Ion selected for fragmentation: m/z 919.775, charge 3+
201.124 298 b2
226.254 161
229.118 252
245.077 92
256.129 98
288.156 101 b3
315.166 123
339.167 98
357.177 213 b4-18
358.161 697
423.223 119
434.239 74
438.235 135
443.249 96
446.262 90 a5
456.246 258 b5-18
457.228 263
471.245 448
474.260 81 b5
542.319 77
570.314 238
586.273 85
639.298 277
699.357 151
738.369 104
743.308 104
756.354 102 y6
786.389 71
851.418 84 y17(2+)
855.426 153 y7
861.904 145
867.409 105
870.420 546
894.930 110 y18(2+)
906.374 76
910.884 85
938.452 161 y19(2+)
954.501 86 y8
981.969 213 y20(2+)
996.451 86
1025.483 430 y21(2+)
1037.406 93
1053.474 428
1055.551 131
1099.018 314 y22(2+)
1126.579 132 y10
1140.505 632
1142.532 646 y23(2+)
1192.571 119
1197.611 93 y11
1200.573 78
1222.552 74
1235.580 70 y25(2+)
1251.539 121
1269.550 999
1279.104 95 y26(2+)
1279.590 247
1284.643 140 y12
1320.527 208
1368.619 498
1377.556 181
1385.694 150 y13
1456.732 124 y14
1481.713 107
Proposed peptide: SLSSVSFSSSSSSAATSAATVVDEHEVK, probability 99%
PTMs: none
Chemical formula: C114H185N31O48
Matched intensity: 32%
Protein match: Exocyst subunit Exo70 family protein (At3g14090, A0A384KCC1)
Protein positions: 59-86
Taxon: Arabidopsis thaliana
Order not shown by the fragments: S1-L2, S4-V5, S12-A14, A19-T20, D23-K28
Likely also present: IDELVESGEEVSEFEK, charge 2, m/z 919.93; its peaks: 229.12 (b2); 358.16 (b3); 423.22 (y3); 471.25 (b4); 570.31 (b5); 639.30 (y5); 699.36 (b6); 738.37 (y6); 786.39 (b7); 867.41 (y7); 996.45 (y8); 1053.47 (y9); 1140.51 (y10); 1200.57 (b11); 1269.55 (y11); 1368.62 (y12); 1481.71 (y13)

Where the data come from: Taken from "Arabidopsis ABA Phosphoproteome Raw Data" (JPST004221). The material is from Arabidopsis thaliana. Recorded for this sample: strain: Col-0; genotype: wild type; material: shoot; treatment: abscisic acid (ABA); dose: 50 µM; time: 90 min; extract: phosphopeptide enrichment (HAMMOC). The digestion used trypsin. Mass spectrometer Q Exactive, fragmentation HCD.